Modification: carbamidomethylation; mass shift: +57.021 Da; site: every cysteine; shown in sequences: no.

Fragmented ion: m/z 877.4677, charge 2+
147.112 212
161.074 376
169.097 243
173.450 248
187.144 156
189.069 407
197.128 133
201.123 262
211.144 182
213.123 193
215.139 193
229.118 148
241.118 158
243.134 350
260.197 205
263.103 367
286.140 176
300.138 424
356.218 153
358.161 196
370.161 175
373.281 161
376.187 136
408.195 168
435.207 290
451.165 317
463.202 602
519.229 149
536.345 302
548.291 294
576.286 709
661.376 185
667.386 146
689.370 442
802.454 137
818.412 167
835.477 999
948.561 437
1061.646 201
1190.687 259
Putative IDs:
1. GMFDIEILPAMYLLK 0.99
Precursor mass error: +0.8 ppm
Intensity explained: 62%
Cleavages seen: 11 of 14
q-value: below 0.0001
Protein's organism: Fusobacterium nucleatum
Neutral mass: 1752.921 Da
Order not fixed by the main ion series: G1-M2, F3-D4, P9-A10
Interpreted peaks:
y1: 147.11
y2: 260.20
y3: 373.28
y4: 536.35
y5: 667.39
y7: 835.48
y8: 948.56
y9: 1061.65
y10: 1190.69
b2: 189.07
b4: 451.17
a2: 161.07
int PAM: 300.14
int IEI: 356.22
int DIE: 358.16
int FDI: 376.19
int MYL: 408.20
int PAMY: 463.20
int PAMYL: 576.29
int PAMYLL: 689.37

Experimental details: Organism(s): Fusobacterium nucleatum subsp. nucleatum ATCC 23726. Sample conditions: strain: ATCC 23726; material: cells; genome: NZ_CP028109.1. Enzyme used for proteolysis: trypsin. Fragmentation by HCD; spectra measured on Orbitrap Fusion.